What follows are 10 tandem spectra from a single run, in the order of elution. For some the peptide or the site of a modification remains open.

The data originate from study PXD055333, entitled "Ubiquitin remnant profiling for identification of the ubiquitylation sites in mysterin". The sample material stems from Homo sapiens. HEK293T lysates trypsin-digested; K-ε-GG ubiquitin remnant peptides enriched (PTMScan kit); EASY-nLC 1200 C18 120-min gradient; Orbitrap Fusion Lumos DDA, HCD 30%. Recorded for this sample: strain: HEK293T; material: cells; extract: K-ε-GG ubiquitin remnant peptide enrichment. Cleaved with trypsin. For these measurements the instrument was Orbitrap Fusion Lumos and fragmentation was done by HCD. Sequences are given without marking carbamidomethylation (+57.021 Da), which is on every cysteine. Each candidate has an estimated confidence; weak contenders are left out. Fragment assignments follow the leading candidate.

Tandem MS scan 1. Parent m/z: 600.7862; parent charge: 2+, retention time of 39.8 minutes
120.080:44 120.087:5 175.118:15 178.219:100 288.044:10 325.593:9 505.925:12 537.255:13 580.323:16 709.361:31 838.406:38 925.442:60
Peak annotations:
175.118	y1
580.323	y3
709.361	y4
838.406	y5
925.442	y6
120.080	immonium F
Proposed peptide: GAFSEEYK(+114.04)R [0.99]

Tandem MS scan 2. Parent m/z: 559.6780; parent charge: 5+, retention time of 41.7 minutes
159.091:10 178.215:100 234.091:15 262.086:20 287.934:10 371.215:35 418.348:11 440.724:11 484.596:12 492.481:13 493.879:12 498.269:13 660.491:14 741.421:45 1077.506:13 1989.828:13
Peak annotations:
741.421	y6
371.215	y6^2
262.086	b2
234.091	a2
498.269	internal PAK(+114.04)S
159.091	immonium W
Proposed peptide: CTWQLGRPASESPHHHTAPAK(+114.04)SPK [0.50] or CTWQLGRPASESPHHHTAPAKSPK(+114.04) [0.10] or something unlisted [0.40]
Same sequence; the site is what is uncertain.

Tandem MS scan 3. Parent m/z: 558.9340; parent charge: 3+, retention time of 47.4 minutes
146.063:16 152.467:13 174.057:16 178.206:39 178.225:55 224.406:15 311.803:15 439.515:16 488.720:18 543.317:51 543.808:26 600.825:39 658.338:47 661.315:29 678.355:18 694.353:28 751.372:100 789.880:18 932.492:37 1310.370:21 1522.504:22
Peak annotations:
543.317	y9^2
600.825	y10^2
658.338	y11^2
751.372	y13^2
174.057	b1
146.063	a1
Proposed peptide: (+42.01)-MDADDSRAPK(+114.04)GSLR [0.90]

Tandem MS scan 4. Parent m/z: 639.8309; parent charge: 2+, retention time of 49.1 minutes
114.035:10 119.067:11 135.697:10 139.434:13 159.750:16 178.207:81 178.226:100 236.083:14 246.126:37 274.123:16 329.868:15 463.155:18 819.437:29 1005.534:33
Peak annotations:
819.437	y6
1005.534	y8
274.123	b2
246.126	a2
Proposed peptide: CLSVMEAK(+114.04)VK [0.55] or something unlisted [0.45]

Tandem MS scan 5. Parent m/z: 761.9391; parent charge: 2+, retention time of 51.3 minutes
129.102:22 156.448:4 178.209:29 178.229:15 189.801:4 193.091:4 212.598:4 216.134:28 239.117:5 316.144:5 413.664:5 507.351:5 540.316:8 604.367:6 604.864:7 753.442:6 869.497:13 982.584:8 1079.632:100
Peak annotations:
869.497	y7
982.584	y8
1079.632	y9
540.316	y9^2
604.367	y10^2
316.144	b3
216.134	internal SK
604.864	y10^2 isotope
Proposed peptide: DLSKPIGALNPK(+114.04)R [0.90]

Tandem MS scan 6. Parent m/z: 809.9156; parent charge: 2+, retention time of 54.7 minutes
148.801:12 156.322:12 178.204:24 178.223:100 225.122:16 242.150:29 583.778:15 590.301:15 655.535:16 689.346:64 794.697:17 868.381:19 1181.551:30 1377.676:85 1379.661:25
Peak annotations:
590.301	y4
868.381	y6
1181.551	y8
1377.676	y10
689.346	y10^2
242.150	b2
225.122	b2-17
Proposed peptide: IQPVAK(+114.04)YDWEQK [0.90]

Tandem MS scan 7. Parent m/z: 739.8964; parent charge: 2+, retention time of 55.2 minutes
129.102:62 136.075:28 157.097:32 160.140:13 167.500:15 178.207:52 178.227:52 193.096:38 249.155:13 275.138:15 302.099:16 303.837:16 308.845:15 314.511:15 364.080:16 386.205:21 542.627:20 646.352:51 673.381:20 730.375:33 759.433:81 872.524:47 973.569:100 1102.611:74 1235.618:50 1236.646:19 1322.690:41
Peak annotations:
646.352	y4
759.433	y5
872.524	y6
973.569	y7
1102.611	y8
1322.690	y10
157.097	b2
386.205	y3-18
129.102	a2
136.075	immonium Y
Proposed peptide: GVGYETILK(+114.04)EQK [0.99]

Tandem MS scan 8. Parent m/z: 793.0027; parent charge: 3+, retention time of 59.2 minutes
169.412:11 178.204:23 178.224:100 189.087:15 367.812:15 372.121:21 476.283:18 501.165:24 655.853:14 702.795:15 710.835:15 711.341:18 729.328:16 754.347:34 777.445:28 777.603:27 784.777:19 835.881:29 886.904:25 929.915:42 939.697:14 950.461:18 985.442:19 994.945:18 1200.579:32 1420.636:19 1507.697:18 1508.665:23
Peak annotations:
476.283	y3
950.461	y7
1200.579	y9
1420.636	y11
710.835	y11^2
1507.697	y12
754.347	y12^2
835.881	y13^2
929.915	y15^2
985.442	y16-18^2
372.121	b3-18
501.165	b4-18
189.087	internal ST
711.341	y11^2 isotope
Proposed peptide: (+42.01)-MDTESTYSGYSYYSSHSK(+114.04)K [0.85] or something unlisted [0.15]

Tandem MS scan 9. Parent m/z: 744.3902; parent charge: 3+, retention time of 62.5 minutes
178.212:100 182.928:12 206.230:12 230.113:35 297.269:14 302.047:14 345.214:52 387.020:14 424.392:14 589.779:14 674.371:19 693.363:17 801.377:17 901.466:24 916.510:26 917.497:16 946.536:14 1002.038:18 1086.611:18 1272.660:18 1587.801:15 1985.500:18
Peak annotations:
345.214	y3
674.371	y6
916.510	y7
1086.611	y9
693.363	y12^2
1587.801	y14
901.466	y16^2
230.113	b2
Proposed peptide: TQTVTISDNANAVK(+114.04)SEIPTK [0.90]

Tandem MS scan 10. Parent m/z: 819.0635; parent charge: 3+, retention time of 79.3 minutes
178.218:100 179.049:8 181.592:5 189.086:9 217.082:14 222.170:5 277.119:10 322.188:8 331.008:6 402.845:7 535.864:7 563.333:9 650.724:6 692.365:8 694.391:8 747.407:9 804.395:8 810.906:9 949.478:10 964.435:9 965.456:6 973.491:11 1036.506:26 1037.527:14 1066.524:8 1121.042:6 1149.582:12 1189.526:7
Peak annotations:
322.188	y2
563.333	y4
692.365	y5
949.478	y7
1036.506	y8
1149.582	y9
804.395	y12^2
217.082	b2
973.491	y15-17^2
1037.527	y16-18^2
189.086	a2
Proposed peptide: SEFEQNLSEK(+114.04)LSEQELQFR [0.90]